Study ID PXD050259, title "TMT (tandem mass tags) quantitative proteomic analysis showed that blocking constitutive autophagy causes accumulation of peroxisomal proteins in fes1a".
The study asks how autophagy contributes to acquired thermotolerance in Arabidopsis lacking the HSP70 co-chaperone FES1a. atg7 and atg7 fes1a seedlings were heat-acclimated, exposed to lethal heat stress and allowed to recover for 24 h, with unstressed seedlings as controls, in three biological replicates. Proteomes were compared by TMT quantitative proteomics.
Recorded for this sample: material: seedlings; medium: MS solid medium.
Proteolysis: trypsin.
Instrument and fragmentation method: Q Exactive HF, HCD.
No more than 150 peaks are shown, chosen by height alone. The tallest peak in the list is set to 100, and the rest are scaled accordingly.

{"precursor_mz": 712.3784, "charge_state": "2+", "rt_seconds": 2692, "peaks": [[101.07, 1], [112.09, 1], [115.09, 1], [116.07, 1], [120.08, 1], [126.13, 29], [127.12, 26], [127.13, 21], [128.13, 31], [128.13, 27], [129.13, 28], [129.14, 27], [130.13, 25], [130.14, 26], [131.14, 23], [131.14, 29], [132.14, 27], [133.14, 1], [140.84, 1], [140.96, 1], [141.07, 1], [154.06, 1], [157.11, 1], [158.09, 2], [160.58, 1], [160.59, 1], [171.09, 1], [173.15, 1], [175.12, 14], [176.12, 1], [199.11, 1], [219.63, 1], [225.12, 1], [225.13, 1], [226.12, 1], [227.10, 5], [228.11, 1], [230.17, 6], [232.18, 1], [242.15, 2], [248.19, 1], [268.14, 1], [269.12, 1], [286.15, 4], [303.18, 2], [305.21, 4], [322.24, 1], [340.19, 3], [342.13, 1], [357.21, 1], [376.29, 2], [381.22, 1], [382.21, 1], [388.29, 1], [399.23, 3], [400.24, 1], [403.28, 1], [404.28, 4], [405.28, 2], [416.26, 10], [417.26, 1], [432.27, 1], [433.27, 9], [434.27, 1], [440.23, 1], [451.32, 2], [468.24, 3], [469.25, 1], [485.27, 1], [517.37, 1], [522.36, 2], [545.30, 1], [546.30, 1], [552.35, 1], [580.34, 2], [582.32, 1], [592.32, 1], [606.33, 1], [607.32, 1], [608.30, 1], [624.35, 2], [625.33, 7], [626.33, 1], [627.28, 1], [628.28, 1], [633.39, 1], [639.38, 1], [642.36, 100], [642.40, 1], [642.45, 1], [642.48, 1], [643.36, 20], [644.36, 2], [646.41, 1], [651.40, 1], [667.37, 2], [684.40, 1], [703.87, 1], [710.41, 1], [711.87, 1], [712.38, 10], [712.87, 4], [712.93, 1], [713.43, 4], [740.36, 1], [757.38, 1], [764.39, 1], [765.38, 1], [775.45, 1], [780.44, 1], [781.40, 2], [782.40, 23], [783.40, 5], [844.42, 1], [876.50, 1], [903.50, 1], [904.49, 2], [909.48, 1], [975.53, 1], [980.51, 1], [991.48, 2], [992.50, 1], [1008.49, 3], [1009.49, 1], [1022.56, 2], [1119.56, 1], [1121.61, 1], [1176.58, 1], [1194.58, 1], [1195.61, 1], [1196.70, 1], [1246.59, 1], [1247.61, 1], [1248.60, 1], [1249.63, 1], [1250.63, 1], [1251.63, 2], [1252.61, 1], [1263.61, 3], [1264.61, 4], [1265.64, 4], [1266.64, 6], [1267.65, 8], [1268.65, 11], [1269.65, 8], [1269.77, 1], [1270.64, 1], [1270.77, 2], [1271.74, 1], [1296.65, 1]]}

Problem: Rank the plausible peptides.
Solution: [TMTpro]-QFSDPELQR [99%]

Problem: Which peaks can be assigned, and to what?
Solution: 101.07 Q immonium, 112.09 R-NH3 immonium, 120.08 F immonium, 126.13 reporter ion, 127.12 reporter ion, 127.13 reporter ion, 128.13 reporter ion, 128.13 reporter ion, 129.13 reporter ion, 129.14 reporter ion, 130.13 reporter ion, 130.14 reporter ion, 131.14 reporter ion, 131.14 reporter ion, 132.14 reporter ion, 133.14 reporter ion, 157.11 y_1-H2O, 158.09 y_1-NH3, 175.12 y_1, 176.12 y_1 M+1, 199.11 int. PE-CO, 227.10 int. PE, 228.11 int. PE M+1, 242.15 int. LQ, 286.15 y_2-NH3, 303.18 y_2, 305.21 tag ion, 340.19 int. PEL, 342.13 int. DPE, 399.23 y_3-NH3, 400.24 y_3-NH3 M+1, 405.28 a_1, 416.26 y_3, 417.26 y_3 M+1, 433.27 b_1, 434.27 b_1 M+1, 468.24 int. PELQ, 469.25 int. PELQ M+1, 545.30 y_4, 552.35 a_2, 580.34 b_2, 624.35 y_5-H2O, 625.33 y_5-NH3, 626.33 y_5-NH3 M+1, 639.38 a_3, 642.36 y_5, 667.37 b_3, 703.87 prec-NH3++, 712.38 prec++, 740.36 y_6-NH3, 757.38 y_6, 764.39 b_4-H2O, 765.38 b_4-NH3, 782.40 b_4, 783.40 b_4 M+1, 844.42 y_7, 991.48 y_8, 1008.49 b_6, 1009.49 b_6 M+1, 1249.63 b_8, 1250.63 b_8 M+1, 1251.63 b_8 M+2

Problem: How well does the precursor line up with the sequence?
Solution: -0.4 ppm, based on a calculated m/z of 712.3787.

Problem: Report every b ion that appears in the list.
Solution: b1, b2, b3, b4, b6 and b8.

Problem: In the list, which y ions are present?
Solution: y1, y2, y3, y4, y5, y6, y7 and y8.